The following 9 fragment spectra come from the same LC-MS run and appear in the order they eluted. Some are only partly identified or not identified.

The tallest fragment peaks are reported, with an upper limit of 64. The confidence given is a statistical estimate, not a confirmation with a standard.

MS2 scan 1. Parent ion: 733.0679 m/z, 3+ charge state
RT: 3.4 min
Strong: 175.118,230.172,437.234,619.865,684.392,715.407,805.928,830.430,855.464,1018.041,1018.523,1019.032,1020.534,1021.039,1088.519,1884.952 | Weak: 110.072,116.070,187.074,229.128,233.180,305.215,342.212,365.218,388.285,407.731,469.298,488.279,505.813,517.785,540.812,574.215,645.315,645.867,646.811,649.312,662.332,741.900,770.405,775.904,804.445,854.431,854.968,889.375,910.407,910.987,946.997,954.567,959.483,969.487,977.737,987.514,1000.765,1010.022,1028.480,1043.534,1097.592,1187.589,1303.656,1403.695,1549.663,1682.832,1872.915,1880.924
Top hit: [+304.2071]-GK[+304.2071]SEVEEN[+0.9840]GAVEIAR, firm, 99%
Formula: C81[13C]14H159N21[15N]4O33 | Monoisotopic mass: 2196.1883 Da | Mass error: -2.9 ppm | Protein's organism: Homo sapiens
Assigned peaks: y1+ (175.118), y2-NH3+ (229.128), tag ion (305.215), y3-NH3+ (342.212), y4+ (488.279), b4++ (505.813), b6++ (619.865), b7++ (684.392), y7+ (715.407), b8++ (741.900), b9++ (770.405), b10++ (805.928), y8+ (830.430), b11++ (855.464), b12-H2O++ (910.987), y9+ (959.483), y10+ (1088.519), y11+ (1187.589)

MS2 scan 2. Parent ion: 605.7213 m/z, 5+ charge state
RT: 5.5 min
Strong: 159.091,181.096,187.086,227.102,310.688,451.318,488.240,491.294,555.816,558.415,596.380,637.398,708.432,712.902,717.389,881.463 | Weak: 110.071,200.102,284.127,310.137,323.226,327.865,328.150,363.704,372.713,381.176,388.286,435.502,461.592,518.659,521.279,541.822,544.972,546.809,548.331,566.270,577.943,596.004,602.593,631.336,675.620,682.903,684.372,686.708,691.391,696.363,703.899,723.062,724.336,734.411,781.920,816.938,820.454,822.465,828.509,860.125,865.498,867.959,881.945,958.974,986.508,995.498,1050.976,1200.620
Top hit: [+304.2071]-K[+304.2071]EDEPPEQAEPEPTEAWK[+304.2071] as its M+2 isotope, good, 90%
Formula: C116[13C]21H211N25[15N]6O44 | Monoisotopic mass: 3021.5753 Da | Protein's organism: Homo sapiens
Assigned peaks: immonium W (159.091), internal QA (200.102), internal EP (227.102), internal EPT-H2O (310.137), y2-NH3++ (310.688), internal EPT (328.150), y1+ (451.318), b3++ (491.294), b4-H2O++ (546.809), b4++ (555.816), y8++ (631.336), y2+ (637.398), y3+ (708.432), b7++ (717.389), b9++ (816.938), y4-NH3+ (820.454), b10++ (881.463)

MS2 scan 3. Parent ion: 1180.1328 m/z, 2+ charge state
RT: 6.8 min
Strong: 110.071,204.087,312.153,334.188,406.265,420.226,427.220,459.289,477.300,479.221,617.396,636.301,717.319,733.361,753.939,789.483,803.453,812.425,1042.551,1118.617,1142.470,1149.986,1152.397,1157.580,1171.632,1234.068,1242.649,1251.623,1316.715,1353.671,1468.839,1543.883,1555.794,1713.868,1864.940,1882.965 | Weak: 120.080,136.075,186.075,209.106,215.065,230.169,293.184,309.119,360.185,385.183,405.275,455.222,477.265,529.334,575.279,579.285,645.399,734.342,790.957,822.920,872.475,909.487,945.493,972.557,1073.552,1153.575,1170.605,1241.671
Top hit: [+304.2071]-TAPAGTSVQAQPVLPTDSASR as its M+1 isotope, firm, 99%
Formula: C94[13C]7H169N27[15N]2O35 | Monoisotopic mass: 2357.2511 Da | Protein's organism: Homo sapiens
Assigned peaks: b1+ (406.265), y4+ (420.226), internal LPTD (427.220), b2-H2O+ (459.289), b2+ (477.300), a4+ (617.396), y6+ (636.301), b4+ (645.399), y7+ (733.361), b6+ (803.453), b7-H2O+ (872.475), y9+ (945.493), y10+ (1042.551), y11-NH3+ (1153.575), y11+ (1170.605), b10-NH3+ (1171.632), y12+ (1241.671), b11+ (1316.715), y15+ (1555.794), y17+ (1713.868), y19-NH3+ (1864.940)

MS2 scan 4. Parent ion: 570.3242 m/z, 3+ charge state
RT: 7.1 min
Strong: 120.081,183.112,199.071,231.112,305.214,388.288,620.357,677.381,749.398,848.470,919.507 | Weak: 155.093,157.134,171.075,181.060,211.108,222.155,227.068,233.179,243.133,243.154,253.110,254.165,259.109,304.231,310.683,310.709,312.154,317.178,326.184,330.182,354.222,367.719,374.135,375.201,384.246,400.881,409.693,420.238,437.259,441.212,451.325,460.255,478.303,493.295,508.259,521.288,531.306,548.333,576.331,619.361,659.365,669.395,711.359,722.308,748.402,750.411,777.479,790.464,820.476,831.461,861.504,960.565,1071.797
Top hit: [+304.2071]-DTVEVALED[-18.0106]K[+304.2071], good, 85%; alternatively [+304.2071]-DTVEVALE[-18.0106]DK[+304.2071], speculative, 5%
The fragments leave the site open.
Formula: C63[13C]14H127N13[15N]4O25 | Monoisotopic mass: 1707.9540 Da | Mass error: -1.9 ppm | Protein's organism: Homo sapiens
Assigned peaks under the best match: tag ion (305.214), y3-H2O++ (330.182), b1+ (420.238), y1+ (451.325), a2+ (493.295), b2+ (521.288), y2-NH3+ (531.306), y2+ (548.333), b3+ (620.357), y3-H2O+ (659.365), y3+ (677.381), b4+ (749.398), y4+ (790.464), a5+ (820.476), b5+ (848.470), y5+ (861.504), b6+ (919.507), y6+ (960.565)

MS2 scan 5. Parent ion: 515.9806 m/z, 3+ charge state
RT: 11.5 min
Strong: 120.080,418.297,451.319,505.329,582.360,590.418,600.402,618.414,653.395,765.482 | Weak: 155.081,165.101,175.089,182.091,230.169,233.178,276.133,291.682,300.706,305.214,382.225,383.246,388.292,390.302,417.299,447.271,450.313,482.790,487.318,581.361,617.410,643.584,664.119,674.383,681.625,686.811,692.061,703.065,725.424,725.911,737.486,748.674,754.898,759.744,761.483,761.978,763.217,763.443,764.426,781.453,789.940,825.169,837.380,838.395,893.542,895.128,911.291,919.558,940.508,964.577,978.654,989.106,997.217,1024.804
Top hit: [+304.2071]-ISLFQAMK[+304.2071], firm, 99%
Formula: C59[13C]14H122N12[15N]4O17S | Monoisotopic mass: 1544.9246 Da | Mass error: -3.0 ppm | Protein's organism: Homo sapiens
Assigned peaks: immonium F (120.080), internal FQ (276.133), y2++ (291.682), tag ion (305.214), a1+ (390.302), b1+ (418.297), y1+ (451.319), b2-H2O+ (487.318), b2+ (505.329), y2+ (582.360), a3+ (590.418), b3-H2O+ (600.402), b3+ (618.414), y3+ (653.395), a4+ (737.486), y4-H2O+ (763.443), y4-NH3+ (764.426), b4+ (765.482), y4+ (781.453), b5+ (893.542), b6+ (964.577)

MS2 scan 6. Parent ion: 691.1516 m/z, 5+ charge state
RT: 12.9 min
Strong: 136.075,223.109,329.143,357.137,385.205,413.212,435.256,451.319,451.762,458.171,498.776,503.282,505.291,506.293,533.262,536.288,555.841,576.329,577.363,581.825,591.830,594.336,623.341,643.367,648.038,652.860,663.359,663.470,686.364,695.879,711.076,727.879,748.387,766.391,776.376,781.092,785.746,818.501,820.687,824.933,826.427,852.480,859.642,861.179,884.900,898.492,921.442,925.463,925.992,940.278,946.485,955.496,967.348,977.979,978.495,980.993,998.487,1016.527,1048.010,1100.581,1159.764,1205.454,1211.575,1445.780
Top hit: [+304.2071]-EAASYQ[+0.9840]EALARLEEEGQSLK[+304.2071]DEM[+15.9949]AR as its M+2 isotope, fair, 75%; alternatively anything else, speculative, 25%
Assigned peaks: immonium Y (136.075), internal EALA (385.205), b2+ (505.291), b2+ isotope (506.293), b3+ (576.329), y7++ (591.830), b4+ (663.359), y10-CH4SO++ (695.879), y10++ (727.879), b11++ (748.387), b5+ (826.427), y13++ (921.442), b14-NH3++ (925.463), y14++ (977.979), b15++ (998.487)

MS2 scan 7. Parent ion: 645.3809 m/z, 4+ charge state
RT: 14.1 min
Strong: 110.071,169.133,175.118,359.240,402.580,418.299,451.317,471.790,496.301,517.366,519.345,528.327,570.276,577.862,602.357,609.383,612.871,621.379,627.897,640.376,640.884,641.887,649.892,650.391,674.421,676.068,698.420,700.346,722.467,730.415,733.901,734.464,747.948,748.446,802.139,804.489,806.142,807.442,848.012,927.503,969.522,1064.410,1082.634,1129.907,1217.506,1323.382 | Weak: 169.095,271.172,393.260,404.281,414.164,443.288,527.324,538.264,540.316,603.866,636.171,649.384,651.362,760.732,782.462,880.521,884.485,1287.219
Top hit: [+304.2071]-RPVLGDIVSGPVLSC[+57.0215]LLHIAR as its M+2 isotope, firm, 98%
Formula: C109[13C]7H199N31[15N]2O30S | Monoisotopic mass: 2575.4957 Da | Protein's organism: Homo sapiens
Assigned peaks: immonium H (110.071), y1+ (175.118), b2-NH3++ (271.172), y3+ (359.240), b6++ (471.790), y4+ (496.301), b7++ (528.327), b8++ (577.862), y5+ (609.383), b9-NH3++ (612.871), b9++ (621.379), precursor-H2O++++ (640.376), b10-H2O++ (640.884), b10++ (649.892), b10++ isotope (650.391), b11++ (698.420), y6+ (722.467), b12++ (747.948), b12++ isotope (748.446), b13++ (804.489), b14++ (848.012), y8+ (969.522), y9+ (1082.634)

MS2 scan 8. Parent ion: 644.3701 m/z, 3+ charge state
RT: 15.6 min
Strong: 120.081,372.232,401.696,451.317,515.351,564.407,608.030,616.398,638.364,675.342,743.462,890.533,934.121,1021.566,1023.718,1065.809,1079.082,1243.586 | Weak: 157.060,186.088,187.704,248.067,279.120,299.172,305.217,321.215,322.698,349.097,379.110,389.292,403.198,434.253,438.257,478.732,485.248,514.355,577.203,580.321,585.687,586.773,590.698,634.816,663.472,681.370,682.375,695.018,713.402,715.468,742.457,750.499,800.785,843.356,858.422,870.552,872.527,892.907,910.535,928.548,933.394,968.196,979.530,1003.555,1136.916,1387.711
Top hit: [+304.2071]-PLEVFMC[+57.0215]SVLK[+304.2071], firm, 99%
Formula: C76[13C]14H149N15[15N]4O22S2 | Monoisotopic mass: 1930.0917 Da | Mass error: -1.7 ppm | Protein's organism: Homo sapiens
Assigned peaks: immonium F (120.081), tag ion (305.217), internal MC[+57.0215]S (379.110), y1+ (451.317), b2+ (515.351), y2+ (564.407), a3+ (616.398), precursor-H2O+++ (638.364), y3+ (663.472), a4+ (715.468), b4+ (743.462), y4+ (750.499), b5-H2O+ (872.527), b5+ (890.533), y5+ (910.535), b6-H2O+ (1003.555), b6+ (1021.566)

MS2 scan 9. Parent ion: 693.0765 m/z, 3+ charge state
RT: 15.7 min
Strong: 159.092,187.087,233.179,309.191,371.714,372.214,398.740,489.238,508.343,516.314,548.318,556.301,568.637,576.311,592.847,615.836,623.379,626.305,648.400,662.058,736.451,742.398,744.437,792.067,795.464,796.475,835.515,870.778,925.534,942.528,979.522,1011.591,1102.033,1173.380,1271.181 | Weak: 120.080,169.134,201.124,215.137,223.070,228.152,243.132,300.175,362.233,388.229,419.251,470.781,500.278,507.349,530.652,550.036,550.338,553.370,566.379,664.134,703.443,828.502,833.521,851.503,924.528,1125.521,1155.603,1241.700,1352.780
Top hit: [+304.2071]-GWPPLSWLVIDGK[+304.2071] as its M+1 isotope, firm, 99%
Formula: C88[13C]14H156N18[15N]4O23 | Monoisotopic mass: 2075.2065 Da | Protein's organism: Homo sapiens
Assigned peaks: immonium W (159.092), b1+ (362.233), y2+ (508.343), b2+ (548.318), y3+ (623.379), y4+ (736.451), y5+ (835.515), b6-H2O+ (924.528), b6-H2O+ isotope (925.534), b6+ (942.528), b8+ (1241.700)

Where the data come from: Derived from Homo sapiens. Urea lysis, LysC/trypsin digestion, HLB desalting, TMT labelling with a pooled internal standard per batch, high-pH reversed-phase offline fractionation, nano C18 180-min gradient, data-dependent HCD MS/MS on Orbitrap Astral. The sample: run type: fraction series; material: spinal cord tissue; extract: high-pH reversed-phase peptide fraction; fraction: 49. Protein digestion was performed with trypsin. Measured on Orbitrap Astral (HCD).